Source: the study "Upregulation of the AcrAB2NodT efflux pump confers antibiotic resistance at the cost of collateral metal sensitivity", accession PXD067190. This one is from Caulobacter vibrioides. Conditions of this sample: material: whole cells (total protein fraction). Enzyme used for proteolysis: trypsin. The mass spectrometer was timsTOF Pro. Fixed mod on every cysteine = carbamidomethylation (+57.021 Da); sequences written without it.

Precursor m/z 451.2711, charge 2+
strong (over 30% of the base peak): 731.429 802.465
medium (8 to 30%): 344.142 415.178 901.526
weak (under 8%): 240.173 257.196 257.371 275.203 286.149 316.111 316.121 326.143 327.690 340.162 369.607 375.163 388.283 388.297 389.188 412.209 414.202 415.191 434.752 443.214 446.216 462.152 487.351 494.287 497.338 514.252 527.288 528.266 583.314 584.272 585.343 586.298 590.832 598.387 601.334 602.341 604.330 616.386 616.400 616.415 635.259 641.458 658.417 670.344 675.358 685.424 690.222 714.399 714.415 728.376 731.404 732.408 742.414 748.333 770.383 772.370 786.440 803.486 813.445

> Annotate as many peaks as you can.
257.196: y2-18, 275.203: y2, 316.111: internal ADE, 344.142: internal DEV, 388.297: y3, 415.178: b4, 487.351: y4, 514.252: b5, 598.387: y5-18, 616.400: y5, 714.399: y6-17, 731.429: y6, 802.465: y7, 901.526: parent

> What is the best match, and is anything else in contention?
VADEVIKK
How sure: confident

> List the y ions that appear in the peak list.
y2, y3, y4, y5, y6 and y7.

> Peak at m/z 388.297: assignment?
The ion observed at m/z 388.297 is y3. It represents the last 3 residues (IKK), charge 1+.

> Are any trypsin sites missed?
1, on the C-terminal side of K7.

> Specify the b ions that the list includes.
b4 and b5.